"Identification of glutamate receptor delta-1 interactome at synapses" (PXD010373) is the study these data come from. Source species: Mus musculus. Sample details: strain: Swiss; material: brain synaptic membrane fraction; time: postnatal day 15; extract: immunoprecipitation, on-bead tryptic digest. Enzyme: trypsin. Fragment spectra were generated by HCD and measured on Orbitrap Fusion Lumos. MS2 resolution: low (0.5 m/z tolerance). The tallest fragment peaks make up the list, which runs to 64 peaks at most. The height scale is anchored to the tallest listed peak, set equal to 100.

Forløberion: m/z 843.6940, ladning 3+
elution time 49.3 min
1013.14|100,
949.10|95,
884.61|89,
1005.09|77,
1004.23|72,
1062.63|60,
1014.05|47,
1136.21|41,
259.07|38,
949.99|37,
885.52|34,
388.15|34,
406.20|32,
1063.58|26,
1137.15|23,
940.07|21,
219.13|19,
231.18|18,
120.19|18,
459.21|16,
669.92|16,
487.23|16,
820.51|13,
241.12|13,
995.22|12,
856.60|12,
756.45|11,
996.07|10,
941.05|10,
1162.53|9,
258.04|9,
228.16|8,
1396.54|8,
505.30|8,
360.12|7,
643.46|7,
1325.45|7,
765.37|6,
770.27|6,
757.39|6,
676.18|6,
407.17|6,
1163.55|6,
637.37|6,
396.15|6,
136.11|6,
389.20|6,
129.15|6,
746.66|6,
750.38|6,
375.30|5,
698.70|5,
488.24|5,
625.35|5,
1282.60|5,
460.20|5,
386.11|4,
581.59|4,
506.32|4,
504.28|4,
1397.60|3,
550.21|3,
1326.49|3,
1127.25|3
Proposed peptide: EEFVQEGAQDAYTYKDRDDYS (prob. 99%)
Modifications: none | Matched intensity: 57% | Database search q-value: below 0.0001 | Organism: Mus musculus | Observed mass: 2528.060 Da | Residues the ladder does not order: G7-A8, T13-K15, D16-S21
What each peak is: 1013.14 [y17^2+] | 949.10 [y16^2+] | 884.61 [y15^2+] | 1062.63 [y18^2+] | 1136.21 [y19^2+] | 259.07 [b2] | 388.15 [b3-H2O] | 406.20 [b3] | 940.07 [y16-H2O^2+] | 231.18 [a2] | 120.19 [F immonium] | 487.23 [b4-H2O] | 820.51 [y13^2+] | 241.12 [b2-H2O] | 756.45 [y12^2+] | 1162.53 [y9] | 1396.54 [y11] | 505.30 [b4] | 1325.45 [y10] | 770.27 [y6] | 407.17 [b3 iso1] | 1163.55 [y9 iso1] | 637.37 [y5-H2O] | 136.11 [Y immonium] | 389.20 [b3-H2O iso1] | 698.70 [y11^2+] | 488.24 [b4-H2O iso1] | 506.32 [b4 iso1] | 1397.60 [y11 iso1] | 1326.49 [y10 iso1]